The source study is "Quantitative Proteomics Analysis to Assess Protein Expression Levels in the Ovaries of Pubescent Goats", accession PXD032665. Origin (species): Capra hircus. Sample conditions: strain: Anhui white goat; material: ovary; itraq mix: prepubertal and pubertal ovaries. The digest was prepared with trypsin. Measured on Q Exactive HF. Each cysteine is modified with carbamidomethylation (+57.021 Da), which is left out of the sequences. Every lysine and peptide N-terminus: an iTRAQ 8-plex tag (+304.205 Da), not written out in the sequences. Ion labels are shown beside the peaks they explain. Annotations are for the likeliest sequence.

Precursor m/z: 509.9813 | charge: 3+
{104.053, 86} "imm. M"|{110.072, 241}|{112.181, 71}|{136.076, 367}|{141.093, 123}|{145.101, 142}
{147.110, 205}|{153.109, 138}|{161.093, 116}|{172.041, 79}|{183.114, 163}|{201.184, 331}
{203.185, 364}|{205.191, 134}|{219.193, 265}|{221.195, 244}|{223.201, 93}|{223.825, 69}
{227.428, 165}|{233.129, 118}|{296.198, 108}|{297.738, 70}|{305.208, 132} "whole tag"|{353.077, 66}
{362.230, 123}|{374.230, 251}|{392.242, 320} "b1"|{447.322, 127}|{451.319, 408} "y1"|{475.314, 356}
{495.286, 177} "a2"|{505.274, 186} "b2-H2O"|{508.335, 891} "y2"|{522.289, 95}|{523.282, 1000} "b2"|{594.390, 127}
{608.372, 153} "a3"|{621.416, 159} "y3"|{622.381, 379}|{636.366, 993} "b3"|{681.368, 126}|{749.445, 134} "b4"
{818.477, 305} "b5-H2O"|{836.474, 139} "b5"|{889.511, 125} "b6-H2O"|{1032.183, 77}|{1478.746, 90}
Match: SMLLSAIGK
Estimated probability: 99%
Modified residues: only the fixed ones
Elemental formula: C54[13C]14H122N16[15N]2O18S
Calculated monoisotopic mass: 1526.9316 Da
Precursor error: -6.2 ppm
Protein: ATP-binding cassette sub-family F member 2 (ABCF2, A0A8C2NZH9)
Taxon: Capra hircus
Neutral mass: 1526.922 Da
Order not fixed by the main ion series: none